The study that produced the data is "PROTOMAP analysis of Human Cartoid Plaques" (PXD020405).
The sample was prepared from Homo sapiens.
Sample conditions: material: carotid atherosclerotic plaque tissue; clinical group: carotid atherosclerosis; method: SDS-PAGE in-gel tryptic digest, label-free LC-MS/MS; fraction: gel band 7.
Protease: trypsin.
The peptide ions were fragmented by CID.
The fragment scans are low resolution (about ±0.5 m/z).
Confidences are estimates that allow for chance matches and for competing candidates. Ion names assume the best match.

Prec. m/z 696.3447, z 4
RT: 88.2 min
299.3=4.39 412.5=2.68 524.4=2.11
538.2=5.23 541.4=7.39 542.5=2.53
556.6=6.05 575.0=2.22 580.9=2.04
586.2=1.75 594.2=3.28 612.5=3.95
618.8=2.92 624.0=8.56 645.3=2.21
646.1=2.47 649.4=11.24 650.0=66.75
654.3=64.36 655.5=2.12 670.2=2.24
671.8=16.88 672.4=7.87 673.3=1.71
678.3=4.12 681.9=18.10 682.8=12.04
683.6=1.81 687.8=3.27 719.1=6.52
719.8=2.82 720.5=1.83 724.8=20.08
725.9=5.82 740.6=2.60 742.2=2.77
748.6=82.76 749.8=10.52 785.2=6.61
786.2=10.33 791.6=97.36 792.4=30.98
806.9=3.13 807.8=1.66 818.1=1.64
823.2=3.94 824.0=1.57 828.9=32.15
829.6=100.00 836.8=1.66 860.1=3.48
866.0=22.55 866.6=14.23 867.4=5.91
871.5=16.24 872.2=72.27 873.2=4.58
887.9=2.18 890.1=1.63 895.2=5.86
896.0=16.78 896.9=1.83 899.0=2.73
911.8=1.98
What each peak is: y6 = 670.2, y16(3+) = 624.0, y17(3+) = 681.9, y21(3+) = 828.9, b3 = 299.3, b5 = 541.4, b6 = 612.5, b7 = 740.6, b5 13C = 542.5
Interpretation: VAQLEAQC[+71.0371]QEPC[+57.0215]KDTVQIHDITGK
P(correct): 0.80